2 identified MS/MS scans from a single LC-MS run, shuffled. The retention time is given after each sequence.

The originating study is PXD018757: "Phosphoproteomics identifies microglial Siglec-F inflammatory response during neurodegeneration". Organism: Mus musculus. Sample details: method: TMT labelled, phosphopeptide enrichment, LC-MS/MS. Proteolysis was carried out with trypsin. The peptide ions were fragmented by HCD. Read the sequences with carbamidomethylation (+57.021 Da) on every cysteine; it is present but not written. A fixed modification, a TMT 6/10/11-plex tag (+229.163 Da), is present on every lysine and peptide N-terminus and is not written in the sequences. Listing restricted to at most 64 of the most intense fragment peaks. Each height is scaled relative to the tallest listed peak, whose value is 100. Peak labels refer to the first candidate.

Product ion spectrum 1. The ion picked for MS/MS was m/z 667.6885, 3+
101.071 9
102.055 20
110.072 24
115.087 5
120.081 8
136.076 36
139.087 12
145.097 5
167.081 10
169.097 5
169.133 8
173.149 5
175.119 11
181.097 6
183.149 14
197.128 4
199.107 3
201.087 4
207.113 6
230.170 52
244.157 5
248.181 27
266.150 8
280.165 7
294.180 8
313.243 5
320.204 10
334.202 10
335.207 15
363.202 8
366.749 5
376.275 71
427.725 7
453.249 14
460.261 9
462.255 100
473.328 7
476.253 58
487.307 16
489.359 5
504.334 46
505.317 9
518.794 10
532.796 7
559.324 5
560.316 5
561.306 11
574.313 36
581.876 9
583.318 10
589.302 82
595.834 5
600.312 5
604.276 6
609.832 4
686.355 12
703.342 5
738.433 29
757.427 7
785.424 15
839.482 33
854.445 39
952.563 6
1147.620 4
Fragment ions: 376.275 y1 +K | 504.334 y2 +Q | 334.202 y3 2+ +Y | 738.433 y4 +A | 839.482 y5 +T | 952.563 y6 +L | 460.261 b2 +TE | 589.302 b3 +E | 686.355 b4 +P | 785.424 b5 +V | 487.307 y2-NH3 | 244.157 y2-NH3 2+ | 854.445 b6-H3PO4 | 561.306 a3 | 757.427 a5 | 169.133 internal PV-CO | 197.128 internal PV | 101.071 immonium Q | 102.055 immonium E | 136.076 immonium Y | 230.170 tag ion
Match: TEEPVS[+79.9663]PLTAYQK
Est. probability: 0.99
Lower-ranked matches: none
RT: 114.6 min

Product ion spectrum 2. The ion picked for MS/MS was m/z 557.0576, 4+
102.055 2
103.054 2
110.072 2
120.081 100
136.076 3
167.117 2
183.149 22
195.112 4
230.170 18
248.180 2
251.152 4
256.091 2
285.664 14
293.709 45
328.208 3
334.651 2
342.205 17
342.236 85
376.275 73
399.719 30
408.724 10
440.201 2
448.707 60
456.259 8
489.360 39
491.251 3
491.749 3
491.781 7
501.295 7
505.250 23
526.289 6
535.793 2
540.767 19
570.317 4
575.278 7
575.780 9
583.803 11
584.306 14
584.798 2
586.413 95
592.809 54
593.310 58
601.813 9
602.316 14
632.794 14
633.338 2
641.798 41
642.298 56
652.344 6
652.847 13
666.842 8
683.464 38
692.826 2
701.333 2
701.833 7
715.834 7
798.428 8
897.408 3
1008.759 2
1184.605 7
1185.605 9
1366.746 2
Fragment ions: 376.275 y1 +K | 489.360 y2 +I | 586.413 y3 +P | 293.709 y3 2+ | 683.464 y4 +P | 342.236 y4 2+ | 501.295 b2 +RD | 251.152 b2 2+ | 334.651 b3 2+ +S[+79.9663] | 448.707 b5 2+ +LD | 505.250 b6 2+ +L | 540.767 b7 2+ +A | 641.798 b9 2+ +SD | 570.317 b3-H3PO4 | 285.664 b3-H3PO4 2+ | 342.205 b4-H3PO4 2+ | 798.428 b5-H3PO4 | 399.719 b5-H3PO4 2+ | 456.259 b6-H3PO4 2+ | 491.781 b7-H3PO4 2+ | 575.278 b8-H2O 2+ | 1184.605 b9-H3PO4 | 592.809 b9-H3PO4 2+ | 632.794 b9-H2O 2+ | 167.117 internal PP-CO | 195.112 internal PP | 120.081 immonium F | 230.170 tag ion | 575.780 b8-H2O 2+ M+1 | 593.310 b9-H3PO4 2+ M+1 | 642.298 b9 2+ M+1 | 1185.605 b9-H3PO4 M+1
Match: RDS[+79.9663]LDLASDFLPPIK
Est. probability: 0.99
Lower-ranked matches: none
RT: 187.0 min